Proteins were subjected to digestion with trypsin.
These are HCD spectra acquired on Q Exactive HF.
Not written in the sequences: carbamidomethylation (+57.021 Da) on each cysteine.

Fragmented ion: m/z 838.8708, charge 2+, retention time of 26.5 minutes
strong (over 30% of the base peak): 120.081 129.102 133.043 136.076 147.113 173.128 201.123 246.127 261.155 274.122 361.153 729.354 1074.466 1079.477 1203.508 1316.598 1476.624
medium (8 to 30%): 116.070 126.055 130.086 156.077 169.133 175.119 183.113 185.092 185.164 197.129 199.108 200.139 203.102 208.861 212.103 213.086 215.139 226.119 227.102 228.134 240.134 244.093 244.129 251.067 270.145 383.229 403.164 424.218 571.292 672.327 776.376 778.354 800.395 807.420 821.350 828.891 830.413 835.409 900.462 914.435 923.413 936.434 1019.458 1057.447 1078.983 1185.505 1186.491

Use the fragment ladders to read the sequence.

The precursor m/z of 838.8708 at charge 2+ translates to a neutral mass of 1675.727 Da.

y series, read from the C-terminus, beginning at water plus a proton (19.018):
y1 147.113: +128.095 = K
y2 261.155: +114.042 = N
y3 424.218: +163.063 = Y
y4 571.292: +147.074 = F
y5 672.327: +101.035 = T
y6 729.354: +57.027 = G
y7 800.395: +71.041 = A
y8 914.435: +114.040 = N
y9 1074.466: +160.031 = C(+57.02)
y10 1203.508: +129.042 = E
y11 1316.598: +113.090 = L/I
y12 1476.624: +160.026 = C(+57.02)
What is left from the last y ion to MH+: 200.11 = tentatively L/I + S, or T + V, order unknown

b ions: N-terminus first, starting mass one proton (1.007):
b2 201.123: +200.116 = tentatively L/I + S, or T + V, order unknown
b3 361.153: +160.030 = C(+57.02)

Partial sequence: [200.116 Da]CLECNAGTFYNK. Mass does not tell L from I, so L stands for either.

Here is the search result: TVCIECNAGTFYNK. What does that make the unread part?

The gap of 200.116 is TV, calculated 200.116.
Calculated mass 1675.733 Da; observed 1675.727 Da.

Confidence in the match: confident
Matched peaks: F immonium at 120.08 | y1-H2O at 129.10 | y1-NH3 at 130.09 | C(cam) immonium at 133.04 | Y immonium at 136.08 | y1 at 147.11 | a2 at 173.13 | b2-H2O at 183.11 | b2 at 201.12 | y2-NH3 at 244.13 | internal CI-CO at 246.13 | y2 at 261.16 | internal CI at 274.12 | b3 at 361.15 | internal CIE at 403.16 | y3 at 424.22 | y4 at 571.29 | y5 at 672.33 | y6 at 729.35 | y7 at 800.40 | y8 at 914.44 | y9-NH3 at 1057.45 | y9 at 1074.47 | y10-H2O at 1185.51 | y10-NH3 at 1186.49 | y10 at 1203.51 | y11 at 1316.60 | y12 at 1476.62